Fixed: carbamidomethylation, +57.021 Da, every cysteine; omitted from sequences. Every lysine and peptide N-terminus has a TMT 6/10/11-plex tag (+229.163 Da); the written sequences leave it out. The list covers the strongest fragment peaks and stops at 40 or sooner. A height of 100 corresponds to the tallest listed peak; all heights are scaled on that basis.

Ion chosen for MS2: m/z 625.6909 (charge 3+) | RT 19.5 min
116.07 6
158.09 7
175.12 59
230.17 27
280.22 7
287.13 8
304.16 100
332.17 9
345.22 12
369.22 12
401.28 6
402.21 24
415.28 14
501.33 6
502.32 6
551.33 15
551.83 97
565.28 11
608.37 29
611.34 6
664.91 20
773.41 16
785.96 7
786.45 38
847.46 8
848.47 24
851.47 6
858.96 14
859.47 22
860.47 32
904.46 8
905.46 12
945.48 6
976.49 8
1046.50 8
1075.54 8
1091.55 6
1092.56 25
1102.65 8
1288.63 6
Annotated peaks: y1 (175.12), y2 (304.16), y6 (773.41), y9 (1046.50), y11 (1288.63), b3^2 (415.28), b6 (1102.65), b6^2 (551.83), b7^2 (608.37), b8^2 (664.91), b10^2 (786.45), y1-NH3 (158.09), y2-NH3 (287.13), intact tag (230.17)
Call: KLETGDILQDER (confidence 0.99)
Mods: only the fixed ones | Formula: C75[13C]8H141N19[15N]2O27 | Error: -0.3 ppm | Intensity explained: 59% | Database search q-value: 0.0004 | From protein: FAST kinase domain-containing protein 4 (TBRG4, A0A8V1AC66) | Observed mass: 1874.051 Da | Residues the ladder does not order: L2-E3, T4-D6, Q9-D10
Another precursor seems to contribute: GDYPLEAVR, charge 2, m/z 624.84; its peaks: y3 (345.22), b3 (565.28), y7 (847.46), b6 (904.46)

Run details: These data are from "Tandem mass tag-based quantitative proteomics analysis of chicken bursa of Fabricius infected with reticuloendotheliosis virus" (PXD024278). The analysed material came from Gallus gallus. Sample details: strain: specific-pathogen-free chicken; material: bursa of Fabricius; fraction: 5. Enzymatic digestion was performed using trypsin. Precursors were fragmented using HCD; instrument: Q Exactive Plus.